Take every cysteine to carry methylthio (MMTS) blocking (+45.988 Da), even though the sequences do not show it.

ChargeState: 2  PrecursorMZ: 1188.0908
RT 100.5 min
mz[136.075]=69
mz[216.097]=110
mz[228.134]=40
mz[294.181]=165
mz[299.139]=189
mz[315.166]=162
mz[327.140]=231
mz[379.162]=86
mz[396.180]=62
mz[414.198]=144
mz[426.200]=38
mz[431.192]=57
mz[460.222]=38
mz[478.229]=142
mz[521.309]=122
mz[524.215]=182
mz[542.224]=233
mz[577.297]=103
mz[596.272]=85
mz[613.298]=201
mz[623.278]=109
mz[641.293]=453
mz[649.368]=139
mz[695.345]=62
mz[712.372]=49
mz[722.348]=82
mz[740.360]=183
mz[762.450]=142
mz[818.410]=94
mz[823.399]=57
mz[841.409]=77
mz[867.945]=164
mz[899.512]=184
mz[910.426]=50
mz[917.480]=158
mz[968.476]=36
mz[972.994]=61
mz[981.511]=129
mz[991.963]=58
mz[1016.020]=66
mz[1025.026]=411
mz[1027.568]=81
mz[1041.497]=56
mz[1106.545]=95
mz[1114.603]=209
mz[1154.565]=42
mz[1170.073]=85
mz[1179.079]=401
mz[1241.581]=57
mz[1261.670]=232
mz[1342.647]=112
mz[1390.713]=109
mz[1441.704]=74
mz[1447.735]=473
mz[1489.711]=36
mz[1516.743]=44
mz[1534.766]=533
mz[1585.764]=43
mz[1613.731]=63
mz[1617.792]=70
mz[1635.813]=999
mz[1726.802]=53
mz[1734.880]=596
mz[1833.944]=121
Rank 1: YYSQVVTSGEFSQHLQQVFK
Conf.: very high, 99%
Modifications: none
Calculated monoisotopic mass: 2374.1594 Da
Error: +3.2 ppm
Share of listed intensity explained: 87%
Bond coverage: 18 of 19
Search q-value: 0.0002
Order not fixed by the main ion series: F19-K20
Marked peaks: 136.08: imm(Y), 216.10: int(SQ), 228.13: int(QV), 294.18: y_2+, 299.14: a_2+, 315.17: int(SQV), 379.16: int(YSQ), 478.23: int(YSQV), 521.31: y_4+, 524.22: b_4-H2O+, 542.22: b_4+, 613.30: a_5+, 623.28: b_5-H2O+, 641.29: b_5+, 649.37: y_5+, 712.37: a_6+, 722.35: b_6-H2O+, 740.36: b_6+, 762.45: y_6+, 818.41: y_14++, 823.40: b_7-H2O+, 841.41: b_7+, 867.95: y_15++, 899.51: y_7+, 910.43: b_8-H2O+, 917.48: y_16++, 972.99: y_17-NH3++, 981.51: y_17++, 991.96: b_17++, 1016.02: y_18-H2O++, 1025.03: y_18++, 1027.57: y_8+, 1041.50: b_18++, 1106.55: y_19++, 1114.60: y_9+, 1179.08: precursor-H2O++, 1261.67: y_10+, 1390.71: y_11+, 1447.74: y_12+, 1516.74: y_13-H2O+, 1534.77: y_13+, 1613.73: b_14+, 1617.79: y_14-H2O+, 1635.81: y_14+, 1726.80: b_15+, 1734.88: y_15+, 1833.94: y_16+

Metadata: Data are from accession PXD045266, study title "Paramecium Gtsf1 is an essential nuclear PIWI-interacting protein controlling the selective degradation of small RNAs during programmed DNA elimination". The origin of the sample is Paramecium triaurelia. Sample details: strain: 51; material: whole cells; time: about 1.5 h before onset of autogamy; extract: anti-FLAG immunoprecipitation. Enzyme: trypsin. Instrument for these spectra: LTQ Orbitrap Elite.